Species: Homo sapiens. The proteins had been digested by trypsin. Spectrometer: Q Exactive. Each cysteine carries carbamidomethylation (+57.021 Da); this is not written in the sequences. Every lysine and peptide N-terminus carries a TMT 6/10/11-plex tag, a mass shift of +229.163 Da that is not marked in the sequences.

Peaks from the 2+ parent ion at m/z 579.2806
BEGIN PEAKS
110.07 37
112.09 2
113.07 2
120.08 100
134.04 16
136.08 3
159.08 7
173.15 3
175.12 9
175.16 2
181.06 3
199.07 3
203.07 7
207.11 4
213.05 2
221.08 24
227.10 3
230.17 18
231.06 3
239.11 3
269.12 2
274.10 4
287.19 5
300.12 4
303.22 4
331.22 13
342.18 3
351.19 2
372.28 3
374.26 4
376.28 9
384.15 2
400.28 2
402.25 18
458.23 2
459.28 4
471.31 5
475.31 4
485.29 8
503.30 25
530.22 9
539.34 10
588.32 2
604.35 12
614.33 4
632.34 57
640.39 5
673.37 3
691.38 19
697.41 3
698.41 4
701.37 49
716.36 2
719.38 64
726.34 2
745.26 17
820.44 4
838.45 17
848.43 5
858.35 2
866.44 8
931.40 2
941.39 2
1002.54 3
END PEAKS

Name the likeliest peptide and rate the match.
TATESFASD
Certainty: almost certain

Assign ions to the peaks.
y1 (134.04), y2 (221.08), b1 (331.22), b2 (402.25), b3 (503.30), b4 (632.34), b5 (719.38), b6 (866.44), y2-H2O (203.07), y3-H2O (274.10), b3-H2O (485.29), b4-H2O (614.33), b5-H2O (701.37), b6-H2O (848.43), a1 (303.22), a2 (374.26), a3 (475.31), a4 (604.35), a5 (691.38), a6 (838.45), AS internal (159.08), imm(F) (120.08), intact tag (230.17)

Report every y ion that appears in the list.
y1 and y2.